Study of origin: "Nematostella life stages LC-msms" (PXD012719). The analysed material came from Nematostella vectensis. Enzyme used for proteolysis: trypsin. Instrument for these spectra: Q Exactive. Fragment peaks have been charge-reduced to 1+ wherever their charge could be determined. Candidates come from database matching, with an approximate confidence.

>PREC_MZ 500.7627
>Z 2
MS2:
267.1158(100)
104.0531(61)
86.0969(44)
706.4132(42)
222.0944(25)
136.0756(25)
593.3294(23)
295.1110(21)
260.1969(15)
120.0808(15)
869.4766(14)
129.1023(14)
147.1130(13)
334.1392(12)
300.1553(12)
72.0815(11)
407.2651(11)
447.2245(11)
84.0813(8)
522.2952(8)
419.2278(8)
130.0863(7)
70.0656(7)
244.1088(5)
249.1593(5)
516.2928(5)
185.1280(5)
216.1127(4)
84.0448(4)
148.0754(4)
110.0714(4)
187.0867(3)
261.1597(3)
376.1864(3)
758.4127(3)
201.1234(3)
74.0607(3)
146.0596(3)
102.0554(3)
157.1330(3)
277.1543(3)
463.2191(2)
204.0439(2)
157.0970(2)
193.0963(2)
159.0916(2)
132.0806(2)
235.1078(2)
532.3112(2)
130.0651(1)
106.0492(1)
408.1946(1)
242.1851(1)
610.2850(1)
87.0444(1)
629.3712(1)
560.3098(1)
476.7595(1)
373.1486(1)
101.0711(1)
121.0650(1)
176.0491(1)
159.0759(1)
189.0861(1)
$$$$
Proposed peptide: MYLADFLK
P(correct): 0.99
Mods: none | Chemical formula: C48H73N9O12S | Theoretical neutral mass: 999.5099 Da | Precursor error: +0.9 ppm | Precursor neutral mass: 999.511 Da
Annotated peaks:
m/z 84.0813: imm K-NH3
m/z 86.0969: imm L/I
m/z 104.0531: imm M
m/z 120.0808: imm F
m/z 129.1023: y1-H2O
m/z 130.0863: y1-NH3
m/z 136.0756: imm Y
m/z 147.1130: y1
m/z 157.1330: int(LA-CO)
m/z 185.1280: int(LA)
m/z 242.1851: y2-H2O
m/z 249.1593: int(YL-CO)
m/z 260.1969: y2
m/z 261.1597: int(FL)
m/z 267.1158: a2
m/z 277.1543: int(YL)
m/z 295.1110: b2
m/z 300.1553: int(LAD)
m/z 334.1392: int(ADF)
m/z 376.1864: int(DFL)
m/z 407.2651: y3
m/z 408.1946: b3
m/z 447.2245: int(LADF)
m/z 463.2191: int(YLAD)
m/z 522.2952: y4
m/z 593.3294: y5
m/z 706.4132: y6
m/z 869.4766: y7